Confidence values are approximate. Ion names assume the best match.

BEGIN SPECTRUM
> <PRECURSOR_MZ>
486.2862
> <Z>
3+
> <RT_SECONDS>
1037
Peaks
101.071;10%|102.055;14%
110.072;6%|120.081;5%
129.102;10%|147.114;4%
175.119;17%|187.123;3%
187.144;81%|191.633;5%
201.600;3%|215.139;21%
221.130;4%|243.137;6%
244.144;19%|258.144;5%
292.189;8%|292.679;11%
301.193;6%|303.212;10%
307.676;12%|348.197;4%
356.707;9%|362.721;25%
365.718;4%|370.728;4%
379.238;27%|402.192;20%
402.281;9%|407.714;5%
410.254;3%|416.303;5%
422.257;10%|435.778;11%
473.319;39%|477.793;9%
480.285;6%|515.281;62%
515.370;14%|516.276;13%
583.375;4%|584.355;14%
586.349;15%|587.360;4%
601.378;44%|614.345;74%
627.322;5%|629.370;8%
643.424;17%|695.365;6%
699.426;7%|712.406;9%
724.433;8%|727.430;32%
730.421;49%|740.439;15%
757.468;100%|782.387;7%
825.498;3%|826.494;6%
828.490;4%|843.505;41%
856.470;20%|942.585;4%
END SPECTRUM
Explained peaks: 614.345 (b5), 515.281 (b4), 730.421 (y6), 601.378 (y5), 843.505 (y7), 473.319 (y4), 727.430 (b6), 215.139 (internal-LE-28), 856.470 (b7), 402.192 (b3), 175.119 (y1), 586.349 (a5), 102.055 (imm(E)), 584.355 (y5-17), 307.676 (b5^2), 292.679 (y5-17^2), 101.071 (imm(Q)), 422.257 (y7^2), 303.212 (y2), 712.406 (y6-18), 356.707 (y6-18^2), 301.193 (y5^2), 480.285 (parent-18^3), 243.137 (internal-LE), 258.144 (b4^2), 416.303 (y3), 365.718 (y6^2), 825.498 (y7-18), 201.600 (b3^2)
Call: RAC(pam)IVLEQGLKR
Certainty: moderate
Also possible: none found

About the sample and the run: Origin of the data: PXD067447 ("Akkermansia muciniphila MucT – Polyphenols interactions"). Sample species: Akkermansia muciniphila ATCC BAA-835. Recorded for this sample: strain: MucT (ATCC BAA-835); material: cells; medium: basal medium; treatment: vehicle control; time: 12 h. Digestion of the proteins employed trypsin. Instrument = Orbitrap Exploris 480; fragmentation = HCD.